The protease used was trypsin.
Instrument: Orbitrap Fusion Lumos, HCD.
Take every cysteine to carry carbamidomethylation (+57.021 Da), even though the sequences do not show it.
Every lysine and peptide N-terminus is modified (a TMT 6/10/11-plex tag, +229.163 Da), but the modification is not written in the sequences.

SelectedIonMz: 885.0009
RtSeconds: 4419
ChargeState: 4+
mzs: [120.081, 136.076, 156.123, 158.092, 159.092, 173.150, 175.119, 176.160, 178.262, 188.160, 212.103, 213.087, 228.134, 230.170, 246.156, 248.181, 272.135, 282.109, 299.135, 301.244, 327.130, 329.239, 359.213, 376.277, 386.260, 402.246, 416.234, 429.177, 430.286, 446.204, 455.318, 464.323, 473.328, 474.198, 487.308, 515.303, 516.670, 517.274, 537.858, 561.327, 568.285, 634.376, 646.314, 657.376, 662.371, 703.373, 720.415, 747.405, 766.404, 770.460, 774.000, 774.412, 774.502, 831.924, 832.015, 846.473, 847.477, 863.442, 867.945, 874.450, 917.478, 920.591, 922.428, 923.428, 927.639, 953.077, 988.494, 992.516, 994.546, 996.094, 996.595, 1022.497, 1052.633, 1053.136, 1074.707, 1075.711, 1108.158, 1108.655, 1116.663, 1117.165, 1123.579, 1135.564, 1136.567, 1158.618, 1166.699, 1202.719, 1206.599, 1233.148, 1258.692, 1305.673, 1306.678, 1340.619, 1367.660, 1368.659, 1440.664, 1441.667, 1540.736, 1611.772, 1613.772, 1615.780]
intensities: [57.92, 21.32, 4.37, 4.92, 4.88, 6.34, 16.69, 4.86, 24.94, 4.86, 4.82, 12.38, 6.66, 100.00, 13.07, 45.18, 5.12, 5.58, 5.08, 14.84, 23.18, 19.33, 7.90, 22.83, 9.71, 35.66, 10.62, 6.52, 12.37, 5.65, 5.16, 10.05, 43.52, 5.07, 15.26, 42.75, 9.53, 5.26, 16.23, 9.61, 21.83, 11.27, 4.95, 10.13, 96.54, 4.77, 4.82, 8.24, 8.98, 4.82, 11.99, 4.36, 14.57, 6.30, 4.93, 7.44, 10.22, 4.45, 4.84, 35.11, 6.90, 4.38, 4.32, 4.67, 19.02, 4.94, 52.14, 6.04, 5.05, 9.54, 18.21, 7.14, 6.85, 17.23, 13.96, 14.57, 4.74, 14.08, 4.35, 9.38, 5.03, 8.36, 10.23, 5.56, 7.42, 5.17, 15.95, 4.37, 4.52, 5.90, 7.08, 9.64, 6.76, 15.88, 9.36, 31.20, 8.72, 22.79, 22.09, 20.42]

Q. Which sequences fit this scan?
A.
1. EGVFPDNFAVQISELDKDFPKPK (0.99)

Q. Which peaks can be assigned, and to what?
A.
- y1, 376.277
- y2, 473.328
- y4, 927.639
- y4²⁺, 464.323
- y5, 1074.707
- y5²⁺, 537.858
- y7²⁺, 774.000
- y11²⁺, 996.094
- y12²⁺, 1052.633
- y13²⁺, 1116.663
- b1, 359.213
- b2, 416.234
- b3, 515.303
- b4, 662.371
- b6, 874.450
- b7, 988.494
- b8, 1135.564
- b9, 1206.599
- b10, 1305.673
- y2-H2O, 455.318
- y13-NH3²⁺, 1108.158
- a3, 487.308
- a4, 634.376
- int. PDN, 327.130
- int. FPDN, 474.198
- imm F, 120.081
- intact tag, 230.170
- y7²⁺+i, 774.502
- y11²⁺+i, 996.595
- y5+i, 1075.711
- y13²⁺+i, 1117.165
- b8+i, 1136.567
- b10+i, 1306.678
Likely interfering peptide: VTMWVFEEDIGGR (2+, m/z 884.45): y1 175.119, y4 402.246, b2 430.286, y5 517.274, b3 561.327, y6 646.314, b4 747.405, b5 846.473, y8 922.428